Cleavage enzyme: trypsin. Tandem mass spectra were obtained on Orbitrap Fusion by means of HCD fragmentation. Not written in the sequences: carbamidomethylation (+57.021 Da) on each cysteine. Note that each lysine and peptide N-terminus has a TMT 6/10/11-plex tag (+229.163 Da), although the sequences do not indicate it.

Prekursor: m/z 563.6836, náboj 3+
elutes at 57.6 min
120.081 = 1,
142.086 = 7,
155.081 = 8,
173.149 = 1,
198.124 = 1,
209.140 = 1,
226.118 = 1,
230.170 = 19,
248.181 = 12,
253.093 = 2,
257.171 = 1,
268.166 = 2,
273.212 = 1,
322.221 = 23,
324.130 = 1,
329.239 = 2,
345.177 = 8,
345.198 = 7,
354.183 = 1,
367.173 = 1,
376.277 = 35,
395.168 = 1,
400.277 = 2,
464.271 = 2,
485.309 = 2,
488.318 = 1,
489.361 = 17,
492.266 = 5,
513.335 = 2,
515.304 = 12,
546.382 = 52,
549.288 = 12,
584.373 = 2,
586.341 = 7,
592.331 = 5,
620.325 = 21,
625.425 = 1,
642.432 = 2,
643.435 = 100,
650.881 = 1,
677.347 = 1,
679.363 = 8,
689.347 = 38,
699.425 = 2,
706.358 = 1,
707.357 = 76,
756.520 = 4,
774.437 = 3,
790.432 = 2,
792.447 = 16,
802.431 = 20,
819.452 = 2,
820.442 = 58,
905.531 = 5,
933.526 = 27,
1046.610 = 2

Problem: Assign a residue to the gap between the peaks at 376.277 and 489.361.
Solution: It works out to 113.084, which fits leucine or isoleucine (L/I) (residue mass 113.084).

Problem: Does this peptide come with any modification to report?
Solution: No modification to report.

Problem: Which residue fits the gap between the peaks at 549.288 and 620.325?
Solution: Observed 71.037, residue mass 71.037, matched to alanine (A).

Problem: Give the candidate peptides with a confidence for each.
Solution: DFGASLLLPGLK
Confidence: high, 99%
Could also be: none

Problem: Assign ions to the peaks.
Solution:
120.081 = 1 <imm F>,
142.086 = 7 <unassigned>,
155.081 = 8 <int. PG>,
173.149 = 1 <unassigned>,
198.124 = 1 <unassigned>,
209.140 = 1 <unassigned>,
226.118 = 1 <unassigned>,
230.170 = 19 <cleaved tag>,
248.181 = 12 <unassigned>,
253.093 = 2 <unassigned>,
257.171 = 1 <unassigned>,
268.166 = 2 <int. LPG>,
273.212 = 1 <unassigned>,
322.221 = 23 <y4(2+)>,
324.130 = 1 <unassigned>,
329.239 = 2 <unassigned>,
345.177 = 8 <unassigned>,
345.198 = 7 <b1>,
354.183 = 1 <unassigned>,
367.173 = 1 <unassigned>,
376.277 = 35 <y1>,
395.168 = 1 <unassigned>,
400.277 = 2 <unassigned>,
464.271 = 2 <a2>,
485.309 = 2 <unassigned>,
488.318 = 1 <unassigned>,
489.361 = 17 <y2>,
492.266 = 5 <b2>,
513.335 = 2 <unassigned>,
515.304 = 12 <unassigned>,
546.382 = 52 <y3>,
549.288 = 12 <b3>,
584.373 = 2 <unassigned>,
586.341 = 7 <unassigned>,
592.331 = 5 <a4>,
620.325 = 21 <b4>,
625.425 = 1 <y4-H2O>,
642.432 = 2 <unassigned>,
643.435 = 100 <y4>,
650.881 = 1 <unassigned>,
677.347 = 1 <unassigned>,
679.363 = 8 <a5>,
689.347 = 38 <b5-H2O>,
699.425 = 2 <unassigned>,
706.358 = 1 <unassigned>,
707.357 = 76 <b5>,
756.520 = 4 <y5>,
774.437 = 3 <unassigned>,
790.432 = 2 <unassigned>,
792.447 = 16 <a6>,
802.431 = 20 <b6-H2O>,
819.452 = 2 <unassigned>,
820.442 = 58 <b6>,
905.531 = 5 <a7>,
933.526 = 27 <b7>,
1046.610 = 2 <b8>

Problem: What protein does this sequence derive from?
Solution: Small ribosomal subunit protein mS27 (Mrps27, D4A3E8), residues 203 to 214.

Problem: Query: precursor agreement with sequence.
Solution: Error in ppm: +0.7 (calculated m/z 563.6832).

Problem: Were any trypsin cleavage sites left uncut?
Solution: The peptide contains none.